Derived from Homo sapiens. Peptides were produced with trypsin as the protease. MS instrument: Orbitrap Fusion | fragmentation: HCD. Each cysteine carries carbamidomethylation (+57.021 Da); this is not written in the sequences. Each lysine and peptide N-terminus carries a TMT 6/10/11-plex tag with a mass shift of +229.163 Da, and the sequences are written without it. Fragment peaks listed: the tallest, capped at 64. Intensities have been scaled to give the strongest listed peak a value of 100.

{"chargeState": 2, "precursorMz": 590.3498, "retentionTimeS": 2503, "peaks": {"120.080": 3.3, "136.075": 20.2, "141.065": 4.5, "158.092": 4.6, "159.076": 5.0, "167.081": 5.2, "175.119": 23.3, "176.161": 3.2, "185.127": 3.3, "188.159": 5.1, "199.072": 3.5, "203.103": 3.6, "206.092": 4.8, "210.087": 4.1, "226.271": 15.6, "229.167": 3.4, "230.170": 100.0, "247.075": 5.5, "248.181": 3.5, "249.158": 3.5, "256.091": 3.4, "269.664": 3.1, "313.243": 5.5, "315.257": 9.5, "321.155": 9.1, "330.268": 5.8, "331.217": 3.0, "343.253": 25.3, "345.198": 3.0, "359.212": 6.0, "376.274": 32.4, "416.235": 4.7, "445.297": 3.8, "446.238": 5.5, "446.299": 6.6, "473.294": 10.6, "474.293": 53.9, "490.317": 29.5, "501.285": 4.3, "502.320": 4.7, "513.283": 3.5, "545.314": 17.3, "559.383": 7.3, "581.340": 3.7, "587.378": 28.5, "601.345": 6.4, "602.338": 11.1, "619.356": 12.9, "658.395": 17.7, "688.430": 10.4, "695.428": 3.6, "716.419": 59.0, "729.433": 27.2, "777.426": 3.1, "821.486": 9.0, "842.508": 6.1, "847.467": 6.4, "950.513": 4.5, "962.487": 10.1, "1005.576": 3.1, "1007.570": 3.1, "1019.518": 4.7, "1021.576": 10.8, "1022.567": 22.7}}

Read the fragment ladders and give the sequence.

Precursor record: m/z 590.3498 | charge 2+ | neutral mass 1178.685 Da.

The b-ion series, read from the N-terminus, with a start of 1.007 (one proton):
b1 359.212: +358.205 = E with the terminal +229.16
b3 545.314: +186.102 = a gap that fits S + V (order open)
b4 658.395: +113.081 = L/I
b5 729.433: +71.038 = A
b6 842.508: +113.075 = L/I
b7 1005.576: +163.068 = Y
Interval from the last b ion to the full peptide (MH+ less H2O): 156.11 = R

These singly charged ions give only part of the sequence: E(186.102 Da)LALYR. L stands for leucine or isoleucine, which have the same mass.

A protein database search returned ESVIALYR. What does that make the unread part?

- SV: calculated 186.100, observed 186.102
Its calculated mass is 1178.686 Da, and the precursor gives 1178.685.

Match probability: 99%
Assignments: 136.075 -> immonium Y | 158.092 -> y1-NH3 | 175.119 -> y1 | 230.170 -> whole tag | 321.155 -> y2-NH3 | 331.217 -> a1 | 359.212 -> b1 | 545.314 -> b3 | 581.340 -> p-H2O++ | 658.395 -> b4 | 729.433 -> b5 | 821.486 -> y7 | 842.508 -> b6 | 1005.576 -> b7